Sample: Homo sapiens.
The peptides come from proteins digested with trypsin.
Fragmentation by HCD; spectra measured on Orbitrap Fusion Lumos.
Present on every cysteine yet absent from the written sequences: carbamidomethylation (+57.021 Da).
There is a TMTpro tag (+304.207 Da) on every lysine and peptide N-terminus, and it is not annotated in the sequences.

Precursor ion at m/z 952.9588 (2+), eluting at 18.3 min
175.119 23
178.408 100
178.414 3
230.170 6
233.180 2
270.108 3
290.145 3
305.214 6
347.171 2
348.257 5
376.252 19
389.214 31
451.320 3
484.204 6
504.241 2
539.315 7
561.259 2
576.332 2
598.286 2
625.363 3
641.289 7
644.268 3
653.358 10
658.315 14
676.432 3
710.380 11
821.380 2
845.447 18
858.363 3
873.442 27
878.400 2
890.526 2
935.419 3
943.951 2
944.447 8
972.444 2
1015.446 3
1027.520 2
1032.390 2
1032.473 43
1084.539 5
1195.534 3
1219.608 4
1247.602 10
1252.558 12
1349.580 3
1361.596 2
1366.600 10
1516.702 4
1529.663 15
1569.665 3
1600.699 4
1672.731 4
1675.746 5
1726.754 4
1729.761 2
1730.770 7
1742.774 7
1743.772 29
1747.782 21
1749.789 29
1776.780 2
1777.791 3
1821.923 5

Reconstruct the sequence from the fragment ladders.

Precursor: m/z 952.9588; charge: 2+; neutral mass: 1903.903 Da.

From the C-terminus, the y series, with water plus one proton (19.018) as its origin:
y1 175.119: +156.101 = R
y2 290.145: +115.026 = D
y3 389.214: +99.069 = V
y4 504.241: +115.027 = D
y5 561.259: +57.018 = G
y6 658.315: +97.056 = P
y7 821.380: +163.065 = Y
y8 878.400: +57.020 = G
y9 935.419: +57.019 = G
y10 1032.473: +97.054 = P
y11 1195.534: +163.061 = Y
y12 1252.558: +57.024 = G
y13 1366.600: +114.042 = N
y14 1529.663: +163.063 = Y
Step from the last y ion to MH+: 375.25 = A with the terminal +304.21

b ladder, starting at 1.007 for a proton, read from the N-terminus:
b1 376.252: +375.245 = A with the terminal +304.21
b2 539.315: +163.063 = Y
b3 653.358: +114.043 = N
b4 710.380: +57.022 = G
b5 873.442: +163.062 = Y
b7 1027.520: +154.078 = a gap that could be G + P
b8 1084.539: +57.019 = G
b9 1247.602: +163.063 = Y
b(n) 1516.702: +269.100 = a gap, not read here
Last b -> MH+ - H2O (whole peptide): 370.20 = a gap, not read here

This spectrum was matched to AYNGYPGGYPGDVDR, which has a computed mass of 1903.903 Da.

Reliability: near certain, 99%
Ions assigned: {"1032.473": "y10", "389.214": "y3", "873.442": "b5", "175.119": "y1", "376.252": "b1", "845.447": "a5", "1529.663": "y14", "658.315": "y6", "1252.558": "y12", "710.380": "b4", "1366.600": "y13", "653.358": "b3", "1247.602": "b9", "944.447": "precursor-17^2", "641.289": "y6-17", "539.315": "b2", "305.214": "intact tag", "484.204": "internal-PGDVD", "348.257": "a1", "1084.539": "b8", "1516.702": "b12", "1219.608": "a9", "935.419": "y9", "290.145": "y2", "1349.580": "y13-17", "270.108": "internal-PGD", "1015.446": "y10-17", "625.363": "a3", "1195.534": "y11", "943.951": "precursor-18^2", "504.241": "y4", "821.380": "y7", "878.400": "y8", "1027.520": "b7", "561.259": "y5"}